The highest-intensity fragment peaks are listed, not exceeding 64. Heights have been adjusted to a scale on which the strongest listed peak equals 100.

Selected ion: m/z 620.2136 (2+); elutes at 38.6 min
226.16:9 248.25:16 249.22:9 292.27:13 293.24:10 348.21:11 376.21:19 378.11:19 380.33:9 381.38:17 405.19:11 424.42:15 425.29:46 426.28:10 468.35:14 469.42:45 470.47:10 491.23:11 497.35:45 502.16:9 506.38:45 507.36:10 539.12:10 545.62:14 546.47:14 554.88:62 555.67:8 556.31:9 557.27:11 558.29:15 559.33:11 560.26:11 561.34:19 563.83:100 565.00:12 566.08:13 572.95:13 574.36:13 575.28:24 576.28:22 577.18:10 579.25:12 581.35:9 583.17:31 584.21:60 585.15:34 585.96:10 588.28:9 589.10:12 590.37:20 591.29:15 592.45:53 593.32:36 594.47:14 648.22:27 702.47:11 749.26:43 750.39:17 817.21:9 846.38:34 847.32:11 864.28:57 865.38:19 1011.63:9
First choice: [+42.0106]-ADFDTY[+79.9663]DDR, 99%
PTMs: acetylation on the N-terminus and phosphorylation on Y6 | Calculated monoisotopic mass: 1238.4129 Da | Matched intensity: 27% | Bonds covered: 6 of 8 | Protein match: Eukaryotic translation initiation factor 4H (EIF4H, Q15056) | Taxon: Homo sapiens | Measured neutral mass: 1238.413 Da | Stretches of unproven order: D7-R9
Peak assignments: {"a3": 348.21, "b3": 376.21, "y3": 405.19, "b4": 491.23, "y7^2+": 506.38, "y8^2+": 563.83, "y4": 648.22, "y5": 749.26, "y5 13C": 750.39, "b6-18": 817.21, "y6": 864.28, "y6 13C": 865.38}

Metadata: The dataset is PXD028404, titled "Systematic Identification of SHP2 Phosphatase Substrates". This sample is of Homo sapiens origin. Sample details: strain: HEK293 SHP2 knockout; material: cells; genotype: wild-type SHP2; treatment: EGF; extract: global, PT66 phosphotyrosine antibody and PolyMAC enrichment. Digestion: trypsin. Instrument = LTQ Orbitrap Velos; fragmentation = CID. Low-resolution MS/MS; allow 0.5 m/z on fragment masses.